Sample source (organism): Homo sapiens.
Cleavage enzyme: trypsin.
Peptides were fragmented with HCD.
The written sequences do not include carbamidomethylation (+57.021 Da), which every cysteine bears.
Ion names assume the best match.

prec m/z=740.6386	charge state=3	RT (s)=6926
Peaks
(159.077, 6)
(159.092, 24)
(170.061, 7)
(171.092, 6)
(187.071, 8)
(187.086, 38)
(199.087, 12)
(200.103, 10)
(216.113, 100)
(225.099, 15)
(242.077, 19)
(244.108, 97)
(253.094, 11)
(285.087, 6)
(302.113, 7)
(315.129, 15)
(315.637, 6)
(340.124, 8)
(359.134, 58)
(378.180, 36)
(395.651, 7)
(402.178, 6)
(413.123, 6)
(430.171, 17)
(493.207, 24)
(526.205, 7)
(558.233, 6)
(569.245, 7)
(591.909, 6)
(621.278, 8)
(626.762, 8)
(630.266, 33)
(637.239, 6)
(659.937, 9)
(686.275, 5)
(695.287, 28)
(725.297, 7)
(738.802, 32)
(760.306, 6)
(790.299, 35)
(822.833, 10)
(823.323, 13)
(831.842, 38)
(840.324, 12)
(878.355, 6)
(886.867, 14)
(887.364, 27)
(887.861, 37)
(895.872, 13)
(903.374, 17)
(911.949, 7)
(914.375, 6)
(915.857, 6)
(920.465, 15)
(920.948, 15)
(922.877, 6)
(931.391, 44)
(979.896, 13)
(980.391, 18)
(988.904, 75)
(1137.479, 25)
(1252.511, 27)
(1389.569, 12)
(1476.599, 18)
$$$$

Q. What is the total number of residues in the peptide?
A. The peptide is 18 residues long.

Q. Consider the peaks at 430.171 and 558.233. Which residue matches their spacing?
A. The separation is 128.062, consistent with glutamine (Q) at residue mass 128.059.

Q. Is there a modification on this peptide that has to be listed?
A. Nope.

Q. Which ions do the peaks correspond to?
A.
| m/z | ion |
|---|---|
| 216.11 | a2+ |
| 244.11 | b2+ |
| 988.90 | y16++ |
| 359.13 | b3+ |
| 931.39 | y15++ |
| 831.84 | y13++ |
| 887.86 | y14-NH3++ isotope |
| 378.18 | y3+ |
| 790.30 | y6+ |
| 630.27 | y5+ |
| 738.80 | y12++ |
| 695.29 | y11++ |
| 887.36 | y14-NH3++ |
| 1252.51 | y10+ |
| 1137.48 | y9+ |
| 159.09 | immonium W |
| 493.21 | y4+ |
| 1476.60 | y12+ |
| 980.39 | y16-NH3++ |
| 430.17 | b4+ |
| 903.37 | y7+ |
| 225.10 | int. SH |
| 315.13 | int. DAQ |
| 886.87 | y14-H2O++ |
| 823.32 | y13-NH3++ |
| 979.90 | y16-H2O++ |
| 895.87 | y14++ |
| 1389.57 | y11+ |
| 253.09 | int. HD |
| 822.83 | y13-H2O++ |
| 200.10 | int. AQ |
| 187.07 | int. DA |
| 340.12 | int. SHD |
| 626.76 | y10++ |
| 302.11 | int. WD |
| 526.21 | int. WSHD |
| 569.25 | y9++ |
| 395.65 | y6++ |
| 558.23 | b5+ |
| 922.88 | y15-NH3++ |
| 402.18 | a4+ |
| 159.08 | int. DA-CO |
| 413.12 | int. CHD |
| 315.64 | y5++ |
| 686.28 | y11-H2O++ |

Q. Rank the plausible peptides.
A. GWDAQWSHDFSLCHDCAK (0.99)

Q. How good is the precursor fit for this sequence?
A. Calc. m/z 740.6389, error -0.4 ppm.

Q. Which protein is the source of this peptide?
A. Histone-lysine N-methyltransferase 2A (KMT2A, Q03164), residues 1544 to 1561.

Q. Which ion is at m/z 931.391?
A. Identity of m/z 931.391: y15++ - the last 15 residues (AQWSHDFSLCHDCAK), charge 2+.

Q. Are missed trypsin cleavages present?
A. None were missed.